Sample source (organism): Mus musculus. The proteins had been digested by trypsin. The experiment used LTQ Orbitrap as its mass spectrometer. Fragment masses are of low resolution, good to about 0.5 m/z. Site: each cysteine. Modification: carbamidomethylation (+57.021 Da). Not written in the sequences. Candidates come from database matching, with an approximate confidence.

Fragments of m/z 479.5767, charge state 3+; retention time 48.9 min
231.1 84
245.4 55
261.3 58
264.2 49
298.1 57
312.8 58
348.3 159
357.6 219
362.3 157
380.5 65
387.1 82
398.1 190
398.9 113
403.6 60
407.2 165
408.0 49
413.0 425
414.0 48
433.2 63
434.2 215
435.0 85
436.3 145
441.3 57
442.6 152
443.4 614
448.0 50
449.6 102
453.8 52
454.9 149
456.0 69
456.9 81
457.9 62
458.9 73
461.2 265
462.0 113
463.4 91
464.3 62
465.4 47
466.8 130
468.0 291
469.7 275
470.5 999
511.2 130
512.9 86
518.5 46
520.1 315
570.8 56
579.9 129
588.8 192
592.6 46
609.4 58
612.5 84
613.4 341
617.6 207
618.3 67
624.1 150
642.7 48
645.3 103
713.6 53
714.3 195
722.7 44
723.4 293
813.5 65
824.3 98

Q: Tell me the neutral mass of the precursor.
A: 1435.708 Da, where the mass equals 3 times (m/z − 1.00728).

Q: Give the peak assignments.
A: 613.4 [y5], 714.3 [y6 +T], 357.6 [y6++], 813.5 [y7 +V], 407.2 [y7++], 520.1 [y9++ +PE], 588.8 [y10++ +H], 645.3 [y11++ +L], 398.1 [b3 +FLH], 624.1 [b5 +PE], 723.4 [b6 +V], 362.3 [b6++], 824.3 [b7 +T], 512.9 [b9++ +EA], 642.7 [b11++ +ME], 413.0 [y3 or b7++]

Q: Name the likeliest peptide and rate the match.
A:
1. FLHPEVTEAMEK(+6) (prob. 99%)

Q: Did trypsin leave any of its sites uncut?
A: There are none.

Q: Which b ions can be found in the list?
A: b3, b5, b6, b7, b9 and b11.